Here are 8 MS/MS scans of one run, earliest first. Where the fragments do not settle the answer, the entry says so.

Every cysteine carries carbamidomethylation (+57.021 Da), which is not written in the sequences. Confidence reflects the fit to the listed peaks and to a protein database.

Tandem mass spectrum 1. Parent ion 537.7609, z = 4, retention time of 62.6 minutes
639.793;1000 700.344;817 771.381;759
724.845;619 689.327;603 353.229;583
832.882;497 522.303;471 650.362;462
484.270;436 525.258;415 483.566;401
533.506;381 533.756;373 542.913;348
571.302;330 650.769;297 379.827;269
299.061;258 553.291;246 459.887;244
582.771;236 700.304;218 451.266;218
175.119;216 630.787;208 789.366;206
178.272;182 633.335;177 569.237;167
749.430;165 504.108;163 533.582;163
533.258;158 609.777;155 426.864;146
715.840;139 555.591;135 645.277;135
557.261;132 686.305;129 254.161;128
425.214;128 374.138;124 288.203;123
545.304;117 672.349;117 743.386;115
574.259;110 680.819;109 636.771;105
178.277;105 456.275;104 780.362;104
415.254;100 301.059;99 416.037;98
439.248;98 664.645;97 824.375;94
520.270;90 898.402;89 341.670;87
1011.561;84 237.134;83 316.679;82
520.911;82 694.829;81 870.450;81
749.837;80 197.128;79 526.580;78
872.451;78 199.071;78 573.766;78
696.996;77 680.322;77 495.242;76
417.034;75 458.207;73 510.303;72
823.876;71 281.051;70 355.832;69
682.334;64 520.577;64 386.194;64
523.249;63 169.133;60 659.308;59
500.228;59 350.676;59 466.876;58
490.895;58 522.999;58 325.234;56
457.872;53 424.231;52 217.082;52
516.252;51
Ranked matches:
#1 RPVMSEAVNDYVVQAYIR with a calcium ion in place of two protons (+37.947 Da) (unlocalised) - 90%
Protein: DNA replication licensing factor MCM7 (MCM7, P38132)
Marked peaks: 175.12 is y1; 288.20 is y2; 451.27 is y3; 522.30 is y4; 650.36 is y5; 749.43 is y6; 1011.56 is y8; 582.77 is y9²⁺; 639.79 is y10²⁺; 689.33 is y11²⁺; 724.85 is y12²⁺; 789.37 is y13²⁺; 832.88 is y14²⁺; 898.40 is y15²⁺; 254.16 is b2; 353.23 is b3; 484.27 is b4; 571.30 is b5; 700.34 is b6; 350.68 is b6²⁺; 771.38 is b7; 386.19 is b7²⁺; 870.45 is b8; 569.24 is b10²⁺; 650.77 is b11²⁺; 700.30 is b12²⁺; 749.84 is b13²⁺; 633.34 is y5-NH3; 573.77 is y9-H2O²⁺; 574.26 is y9-NH3²⁺; 630.79 is y10-H2O²⁺; 680.32 is y11-H2O²⁺; 680.82 is y11-NH3²⁺; 715.84 is y12-H2O²⁺; 780.36 is y13-H2O²⁺; 823.88 is y14-H2O²⁺; 824.38 is y14-NH3²⁺; 237.13 is b2-NH3; 553.29 is b5-H2O; 682.33 is b6-H2O; 341.67 is b6-H2O²⁺; 325.23 is a3; 456.28 is a4; 672.35 is a6; 743.39 is a7; 533.26 is p-H2O⁴⁺; 533.51 is p-NH3⁴⁺; 169.13 is int. PV-CO; 197.13 is int. PV; 199.07 is int. SE-H2O; 217.08 is int. SE; 533.76 is p-NH3⁴⁺+i

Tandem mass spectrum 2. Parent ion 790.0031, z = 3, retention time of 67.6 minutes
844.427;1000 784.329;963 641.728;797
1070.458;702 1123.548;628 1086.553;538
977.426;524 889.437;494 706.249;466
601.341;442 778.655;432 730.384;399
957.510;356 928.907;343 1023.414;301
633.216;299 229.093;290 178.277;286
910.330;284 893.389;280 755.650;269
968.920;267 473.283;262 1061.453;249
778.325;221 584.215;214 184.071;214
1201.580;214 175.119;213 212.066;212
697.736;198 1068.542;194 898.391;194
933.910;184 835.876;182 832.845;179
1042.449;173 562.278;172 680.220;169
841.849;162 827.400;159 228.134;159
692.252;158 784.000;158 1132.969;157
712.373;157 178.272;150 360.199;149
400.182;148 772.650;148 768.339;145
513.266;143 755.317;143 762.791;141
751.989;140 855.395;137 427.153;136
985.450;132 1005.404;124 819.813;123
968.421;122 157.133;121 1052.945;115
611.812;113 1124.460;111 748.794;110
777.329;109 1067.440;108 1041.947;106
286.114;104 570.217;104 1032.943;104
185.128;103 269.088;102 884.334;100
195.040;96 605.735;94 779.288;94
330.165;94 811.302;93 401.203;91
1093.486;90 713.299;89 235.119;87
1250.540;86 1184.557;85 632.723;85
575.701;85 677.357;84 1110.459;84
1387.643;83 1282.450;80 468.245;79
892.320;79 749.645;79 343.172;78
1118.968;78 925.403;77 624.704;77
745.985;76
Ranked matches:
#1 NNGESAIEQGEDEINEQLNAR, carrying a calcium ion in place of two protons (+37.947 Da) at an undetermined site - 90%
Protein: DNA replication licensing factor MCM2 (MCM2, P29469)
Marked peaks: 175.12 is y1; 360.20 is y3; 473.28 is y4; 601.34 is y5; 730.38 is y6; 844.43 is y7; 957.51 is y8; 1086.55 is y9; 1201.58 is y10; 713.30 is y12²⁺; 777.33 is y13²⁺; 841.85 is y14²⁺; 898.39 is y15²⁺; 933.91 is y16²⁺; 977.43 is y17²⁺; 1041.95 is y18²⁺; 1070.46 is y19²⁺; 751.99 is y20³⁺; 229.09 is b2; 286.11 is b3; 1282.45 is b12; 343.17 is y3-NH3; 712.37 is y6-H2O; 827.40 is y7-NH3; 1068.54 is y9-H2O; 1184.56 is y10-NH3; 832.85 is y14-H2O²⁺; 968.42 is y17-H2O²⁺; 968.92 is y17-NH3²⁺; 1032.94 is y18-H2O²⁺; 1061.45 is y19-H2O²⁺; 1118.97 is y20-NH3²⁺; 212.07 is b2-NH3; 269.09 is b3-NH3; 925.40 is b9-H2O; 784.00 is p-H2O³⁺; 784.33 is p-NH3³⁺; 157.13 is int. AI-CO; 185.13 is int. AI; 228.13 is int. IN; 401.20 is int. ESAI; 1042.45 is y18²⁺+i

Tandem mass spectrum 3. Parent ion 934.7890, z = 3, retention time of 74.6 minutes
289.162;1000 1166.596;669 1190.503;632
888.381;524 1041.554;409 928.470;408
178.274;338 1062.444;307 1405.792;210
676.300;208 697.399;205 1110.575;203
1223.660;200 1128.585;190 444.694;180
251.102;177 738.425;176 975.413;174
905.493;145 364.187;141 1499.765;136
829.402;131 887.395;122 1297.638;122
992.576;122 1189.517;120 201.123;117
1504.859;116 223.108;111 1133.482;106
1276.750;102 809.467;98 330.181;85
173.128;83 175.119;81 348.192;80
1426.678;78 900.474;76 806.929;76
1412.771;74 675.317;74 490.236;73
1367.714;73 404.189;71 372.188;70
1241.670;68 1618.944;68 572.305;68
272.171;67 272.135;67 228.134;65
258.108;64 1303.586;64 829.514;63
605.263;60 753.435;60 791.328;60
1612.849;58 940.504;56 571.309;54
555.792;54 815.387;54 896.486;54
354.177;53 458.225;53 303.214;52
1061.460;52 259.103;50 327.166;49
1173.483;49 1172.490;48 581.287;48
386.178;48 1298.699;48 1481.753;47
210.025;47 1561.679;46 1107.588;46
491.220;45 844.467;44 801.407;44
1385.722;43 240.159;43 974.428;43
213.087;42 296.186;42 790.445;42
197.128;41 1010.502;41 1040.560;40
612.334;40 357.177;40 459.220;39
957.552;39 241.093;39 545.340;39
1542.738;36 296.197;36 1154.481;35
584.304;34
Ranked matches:
#1 ISFLACHVISIGSNIGASSPDANSN[+0.9840]NR - 95%
Chemical formula: C117H188N36O42S; Calculated mass: 2801.3403 Da; Protein: DNA replication licensing factor MCM6 (MCM6, P53091)
Marked peaks: 175.12 is y1; 289.16 is y2; 404.19 is y3; 491.22 is y4; 605.26 is y5; 676.30 is y6; 791.33 is y7; 888.38 is y8; 444.69 is y8²⁺; 975.41 is y9; 1062.44 is y10; 1133.48 is y11; 1190.50 is y12; 1303.59 is y13; 1561.68 is y16; 201.12 is b2; 348.19 is b3; 829.40 is b7; 928.47 is b8; 1041.55 is b9; 1128.59 is b10; 1241.67 is b11; 1298.70 is b12; 1385.72 is b13; 1499.77 is b14; 1612.85 is b15; 806.93 is b15²⁺; 272.14 is y2-NH3; 386.18 is y3-H2O; 1172.49 is y12-H2O; 1173.48 is y12-NH3; 330.18 is b3-H2O; 1110.58 is b10-H2O; 555.79 is b10-H2O²⁺; 1223.66 is b11-H2O; 612.33 is b11-H2O²⁺; 1367.71 is b13-H2O; 1481.75 is b14-H2O; 173.13 is a2; 801.41 is a7; 900.47 is a8; 213.09 is int. PD; 228.13 is int. NI; 241.09 is int. GSN-H2O; 259.10 is int. GSN; 372.19 is int. IGSN

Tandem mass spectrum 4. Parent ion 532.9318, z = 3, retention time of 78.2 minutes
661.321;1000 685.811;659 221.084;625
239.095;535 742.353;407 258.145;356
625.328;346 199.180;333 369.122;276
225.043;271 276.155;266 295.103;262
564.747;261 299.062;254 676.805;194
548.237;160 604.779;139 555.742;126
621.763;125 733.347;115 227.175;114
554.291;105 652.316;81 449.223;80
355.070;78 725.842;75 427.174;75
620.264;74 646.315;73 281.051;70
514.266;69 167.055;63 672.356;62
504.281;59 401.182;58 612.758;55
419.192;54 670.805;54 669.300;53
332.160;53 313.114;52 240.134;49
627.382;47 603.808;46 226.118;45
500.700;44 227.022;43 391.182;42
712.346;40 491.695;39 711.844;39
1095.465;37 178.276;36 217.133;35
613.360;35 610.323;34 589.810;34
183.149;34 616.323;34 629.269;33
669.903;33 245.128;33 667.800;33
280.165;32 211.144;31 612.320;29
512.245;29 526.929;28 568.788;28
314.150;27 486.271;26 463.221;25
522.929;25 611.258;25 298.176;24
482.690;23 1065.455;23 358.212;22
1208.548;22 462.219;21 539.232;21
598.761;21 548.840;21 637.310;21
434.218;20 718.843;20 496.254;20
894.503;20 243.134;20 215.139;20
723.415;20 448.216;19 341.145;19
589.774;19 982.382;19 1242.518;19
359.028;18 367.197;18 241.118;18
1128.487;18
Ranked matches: no peptide assigned

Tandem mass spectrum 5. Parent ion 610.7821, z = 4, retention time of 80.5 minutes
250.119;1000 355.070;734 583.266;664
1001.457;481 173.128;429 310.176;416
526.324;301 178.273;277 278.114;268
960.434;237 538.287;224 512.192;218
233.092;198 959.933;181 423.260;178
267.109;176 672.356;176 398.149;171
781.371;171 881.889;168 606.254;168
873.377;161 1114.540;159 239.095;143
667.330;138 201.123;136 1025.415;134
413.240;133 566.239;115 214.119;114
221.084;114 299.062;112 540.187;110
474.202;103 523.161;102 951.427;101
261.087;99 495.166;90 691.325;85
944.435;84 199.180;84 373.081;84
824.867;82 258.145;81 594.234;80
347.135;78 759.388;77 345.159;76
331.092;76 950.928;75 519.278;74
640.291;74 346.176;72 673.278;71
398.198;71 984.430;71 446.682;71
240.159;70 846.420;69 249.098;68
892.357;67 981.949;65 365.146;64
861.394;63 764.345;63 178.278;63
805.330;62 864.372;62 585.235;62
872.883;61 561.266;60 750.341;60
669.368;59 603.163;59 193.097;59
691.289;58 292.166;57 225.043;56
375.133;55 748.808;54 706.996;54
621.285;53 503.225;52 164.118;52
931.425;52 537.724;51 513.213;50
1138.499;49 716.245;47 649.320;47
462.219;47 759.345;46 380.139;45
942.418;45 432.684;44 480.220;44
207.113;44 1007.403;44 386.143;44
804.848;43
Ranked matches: no confident match

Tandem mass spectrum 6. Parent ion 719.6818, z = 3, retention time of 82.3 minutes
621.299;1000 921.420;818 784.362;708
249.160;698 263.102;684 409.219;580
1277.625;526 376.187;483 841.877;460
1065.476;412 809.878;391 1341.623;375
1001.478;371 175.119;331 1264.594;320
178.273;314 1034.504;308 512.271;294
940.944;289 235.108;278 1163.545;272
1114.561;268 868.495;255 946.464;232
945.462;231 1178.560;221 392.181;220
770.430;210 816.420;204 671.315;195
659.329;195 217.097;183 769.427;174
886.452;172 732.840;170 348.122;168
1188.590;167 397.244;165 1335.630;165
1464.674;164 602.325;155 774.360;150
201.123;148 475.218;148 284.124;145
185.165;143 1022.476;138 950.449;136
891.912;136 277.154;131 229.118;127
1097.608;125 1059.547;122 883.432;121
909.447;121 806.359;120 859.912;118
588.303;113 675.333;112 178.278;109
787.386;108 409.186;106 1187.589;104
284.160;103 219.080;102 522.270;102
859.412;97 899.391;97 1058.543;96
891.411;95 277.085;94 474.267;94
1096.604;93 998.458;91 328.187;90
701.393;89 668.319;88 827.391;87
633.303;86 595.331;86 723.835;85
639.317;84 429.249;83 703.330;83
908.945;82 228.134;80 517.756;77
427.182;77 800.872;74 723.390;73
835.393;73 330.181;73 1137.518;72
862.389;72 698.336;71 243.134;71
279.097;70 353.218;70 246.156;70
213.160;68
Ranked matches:
#1 IYDLN[-17.0265]TIYIDYQHLSM[+15.9949]R - 65%
#2 another sequence or form - 35%
Marked peaks: 175.12 is y1; 409.19 is y3; 522.27 is y4; 659.33 is y5; 787.39 is y6; 950.45 is y7; 1065.48 is y8; 1178.56 is y9; 1341.62 is y10; 671.32 is y10²⁺; 883.43 is y14²⁺; 940.94 is y15²⁺; 1022.48 is y16²⁺; 277.15 is b2; 392.18 is b3; 703.33 is b6; 816.42 is b7; 595.33 is y5-CH4SO; 723.39 is y6-CH4SO; 886.45 is y7-CH4SO; 1001.48 is y8-CH4SO; 1114.56 is y9-CH4SO; 1277.63 is y10-CH4SO; 639.32 is y10-CH4SO²⁺; 908.95 is y15-CH4SO²⁺; 809.88 is b13-NH3²⁺; 909.45 is b15-H2O²⁺; 249.16 is a2; 675.33 is a6; 427.18 is int. DLN[-17.0265]T; 475.22 is int. N[-17.0265]TIY

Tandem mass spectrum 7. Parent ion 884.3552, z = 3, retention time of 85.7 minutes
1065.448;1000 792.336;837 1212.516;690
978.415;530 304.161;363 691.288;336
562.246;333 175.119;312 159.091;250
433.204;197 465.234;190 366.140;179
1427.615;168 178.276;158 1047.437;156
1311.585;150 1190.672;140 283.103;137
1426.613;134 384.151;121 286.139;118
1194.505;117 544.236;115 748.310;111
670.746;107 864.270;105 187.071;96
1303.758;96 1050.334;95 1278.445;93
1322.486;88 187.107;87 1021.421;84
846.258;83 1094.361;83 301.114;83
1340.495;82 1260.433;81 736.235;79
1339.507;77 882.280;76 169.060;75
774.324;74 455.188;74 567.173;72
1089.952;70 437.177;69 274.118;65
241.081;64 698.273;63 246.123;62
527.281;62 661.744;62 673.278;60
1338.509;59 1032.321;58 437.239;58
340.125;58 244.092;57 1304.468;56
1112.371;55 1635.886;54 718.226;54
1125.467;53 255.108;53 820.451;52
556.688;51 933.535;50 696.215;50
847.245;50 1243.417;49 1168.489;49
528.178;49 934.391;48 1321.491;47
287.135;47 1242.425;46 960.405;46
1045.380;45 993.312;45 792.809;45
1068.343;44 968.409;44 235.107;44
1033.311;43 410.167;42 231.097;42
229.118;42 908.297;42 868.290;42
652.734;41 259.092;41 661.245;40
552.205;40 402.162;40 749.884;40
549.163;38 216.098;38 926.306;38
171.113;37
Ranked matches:
#1 EGNTANEGEEGLDVFSWTEEEER plus an aluminium ion in place of three protons (+23.958 Da), site not determined - 90%
Protein: DNA replication licensing factor MCM2 (MCM2, P29469)
Marked peaks: 175.12 is y1; 304.16 is y2; 433.20 is y3; 562.25 is y4; 691.29 is y5; 792.34 is y6; 978.42 is y7; 1065.45 is y8; 1212.52 is y9; 1311.59 is y10; 1426.61 is y11; 187.07 is b2; 301.11 is b3; 402.16 is b4; 926.31 is b9; 1112.37 is b11; 287.14 is y2-NH3; 544.24 is y4-H2O; 673.28 is y5-H2O; 774.32 is y6-H2O; 960.41 is y7-H2O; 1047.44 is y8-H2O; 1194.51 is y9-H2O; 169.06 is b2-H2O; 283.10 is b3-H2O; 384.15 is b4-H2O; 455.19 is b5-H2O; 698.27 is b7-H2O; 908.30 is b9-H2O; 1094.36 is b11-H2O; 171.11 is int. GL; 216.10 is int. NT; 229.12 is int. LD; 231.10 is int. TE; 235.11 is int. FS; 241.08 is int. EE-H2O; 244.09 is int. NE; 246.12 is int. SW-CO; 259.09 is int. EE; 274.12 is int. SW; 286.14 is int. GLD; 159.09 is W immonium; 1427.62 is y11+i

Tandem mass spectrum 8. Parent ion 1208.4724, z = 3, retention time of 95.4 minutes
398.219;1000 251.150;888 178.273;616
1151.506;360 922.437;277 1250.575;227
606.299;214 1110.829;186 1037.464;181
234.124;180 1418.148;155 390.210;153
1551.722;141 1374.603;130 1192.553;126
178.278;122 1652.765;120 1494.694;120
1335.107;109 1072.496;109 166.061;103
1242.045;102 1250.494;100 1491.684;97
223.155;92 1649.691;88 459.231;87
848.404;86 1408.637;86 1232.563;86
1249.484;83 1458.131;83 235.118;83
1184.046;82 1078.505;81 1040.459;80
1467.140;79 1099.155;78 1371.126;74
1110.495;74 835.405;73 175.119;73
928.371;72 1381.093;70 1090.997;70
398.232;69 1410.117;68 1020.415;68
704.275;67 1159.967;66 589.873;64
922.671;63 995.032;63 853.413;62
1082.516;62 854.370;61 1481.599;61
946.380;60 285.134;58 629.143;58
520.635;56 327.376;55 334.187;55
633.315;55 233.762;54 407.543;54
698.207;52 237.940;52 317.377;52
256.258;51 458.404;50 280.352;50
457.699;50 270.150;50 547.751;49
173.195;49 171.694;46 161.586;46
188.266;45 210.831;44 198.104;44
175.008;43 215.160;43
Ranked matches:
#1 LHFPSS[+79.9663]S[+79.9663]QPHVS[+79.9663]NSQTGPFVNDSTQFS[+79.9663]SQR - 30%
#2 LHFPS[+79.9663]SS[+79.9663]QPHVS[+79.9663]NSQTGPFVNDSTQFS[+79.9663]SQR - 25%
#3 LHFPS[+79.9663]S[+79.9663]SQPHVS[+79.9663]NSQTGPFVNDSTQFS[+79.9663]SQR - 20%
#4 LHFPSS[+79.9663]S[+79.9663]QPHVSNS[+79.9663]QTGPFVNDSTQFS[+79.9663]SQR - 10%
#5 another sequence or form - 15%
Positional isomers that this scan does not fully resolve.
Marked peaks under the best match: 175.12 is y1; 390.21 is y3; 704.28 is y5; 1020.42 is y8; 1249.48 is y10; 1649.69 is y14; 251.15 is b2; 398.22 is b3; 459.23 is y4-H3PO4; 606.30 is y5-H3PO4; 835.41 is y7-H3PO4; 922.44 is y8-H3PO4; 1037.46 is y9-H3PO4; 1151.51 is y10-H3PO4; 1250.58 is y11-H3PO4; 1494.69 is y13-H3PO4; 1551.72 is y14-H3PO4; 1652.77 is y15-H3PO4; 946.38 is b8-H3PO4; 223.16 is a2; 235.12 is int. PH; 285.13 is int. HF; 334.19 is int. PHV; 1250.49 is y10+i

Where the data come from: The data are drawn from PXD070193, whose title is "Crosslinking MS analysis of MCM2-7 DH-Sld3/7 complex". The sample was sourced from Saccharomyces cerevisiae. Conditions of this sample: run type: fraction series; material: purified MCM2-7 double hexamer-Sld3/Sld7 protein complex; treatment: BS3 crosslinking; dose: 5 mM BS3; extract: tryptic peptides, size exclusion enriched crosslinked peptides; fraction: SEC fraction 9. Enzyme: trypsin. Acquisition was done on Orbitrap Fusion Lumos.